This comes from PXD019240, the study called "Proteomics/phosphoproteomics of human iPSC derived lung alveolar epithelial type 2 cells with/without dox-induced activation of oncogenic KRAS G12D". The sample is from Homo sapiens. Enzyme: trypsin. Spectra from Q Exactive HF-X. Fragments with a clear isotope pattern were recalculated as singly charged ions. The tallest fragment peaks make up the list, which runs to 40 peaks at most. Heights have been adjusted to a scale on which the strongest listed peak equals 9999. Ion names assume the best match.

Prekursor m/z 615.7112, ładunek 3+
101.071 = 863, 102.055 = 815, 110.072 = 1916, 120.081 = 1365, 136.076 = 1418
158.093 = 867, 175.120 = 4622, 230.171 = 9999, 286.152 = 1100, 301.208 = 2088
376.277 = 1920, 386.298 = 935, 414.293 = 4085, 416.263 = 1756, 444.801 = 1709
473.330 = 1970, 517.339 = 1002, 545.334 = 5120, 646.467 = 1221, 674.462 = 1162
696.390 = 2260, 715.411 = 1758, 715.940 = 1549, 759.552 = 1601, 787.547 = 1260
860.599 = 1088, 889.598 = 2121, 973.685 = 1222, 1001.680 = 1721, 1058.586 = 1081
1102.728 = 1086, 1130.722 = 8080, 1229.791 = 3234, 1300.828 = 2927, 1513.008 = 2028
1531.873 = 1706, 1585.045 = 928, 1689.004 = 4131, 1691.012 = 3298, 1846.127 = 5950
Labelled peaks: 175.12 (y1) | 416.26 (y3) | 715.41 (y6) | 1058.59 (y9) | 674.46 (b2) | 787.55 (b3) | 444.80 (b4 2+) | 1001.68 (b5) | 1130.72 (b6) | 1229.79 (b7) | 1300.83 (b8) | 158.09 (y1-NH3) | 286.15 (y2-NH3) | 646.47 (a2) | 759.55 (a3) | 973.69 (a5) | 1102.73 (a6) | 101.07 (imm(Q)) | 102.06 (imm(E)) | 230.17 (intact tag)
Top hit: (+229.16)-SK(+229.16)LTIEVAELQR (prob. 99%)
Modified residues: a TMT 6/10/11-plex tag on the N-terminus and a TMT 6/10/11-plex tag on K2 | Monoisotopic mass: 1844.1137 Da | Intensity explained: 51% | Bonds covered: 9 of 11 | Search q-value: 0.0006 | Neutral mass: 1844.112 Da